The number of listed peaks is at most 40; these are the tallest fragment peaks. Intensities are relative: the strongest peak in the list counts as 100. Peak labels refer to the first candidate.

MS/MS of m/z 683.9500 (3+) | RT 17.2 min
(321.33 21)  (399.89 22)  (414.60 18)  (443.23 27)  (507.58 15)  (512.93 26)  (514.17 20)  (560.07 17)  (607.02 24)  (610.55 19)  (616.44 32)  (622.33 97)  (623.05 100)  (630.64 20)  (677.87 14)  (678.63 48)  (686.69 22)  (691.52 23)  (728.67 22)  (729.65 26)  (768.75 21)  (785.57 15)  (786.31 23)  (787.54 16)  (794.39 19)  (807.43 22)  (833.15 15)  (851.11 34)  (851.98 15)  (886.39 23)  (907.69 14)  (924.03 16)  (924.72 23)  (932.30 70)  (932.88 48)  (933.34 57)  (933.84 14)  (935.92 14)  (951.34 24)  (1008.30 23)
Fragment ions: y3 = 321.33 | y9 = 951.34 | y10 = 1008.30 | y14 2+ = 728.67 | y15 2+ = 786.31 | y16 2+ = 851.11 | y17 2+ = 932.30 | y17 3+ = 622.33 | b13 2+ = 686.69
ID: SVYEDHSSHGNASDENSSK
Estimated confidence: 99%
Modified residues: none; Chemical formula: C81H120N26O37; Calculated monoisotopic mass: 2048.8308 Da; Mass error: -1.3 ppm; Explained intensity: 30%; Bond coverage: 8 of 18; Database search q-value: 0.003; Neutral mass: 2048.828 Da; Specificity: one end was not made by the enzyme

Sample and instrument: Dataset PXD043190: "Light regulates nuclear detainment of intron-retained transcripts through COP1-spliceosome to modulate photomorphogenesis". This one is from Arabidopsis thaliana. Sample details: genotype: DCS5 overexpression (YFP tag); treatment: immunoprecipitation bait DCS5 (YFP tag). The peptides come from proteins digested with trypsin. Spectra were acquired by HCD fragmentation; the instrument was Orbitrap Fusion. Fragments were measured at unit resolution, so match them within 0.5 m/z.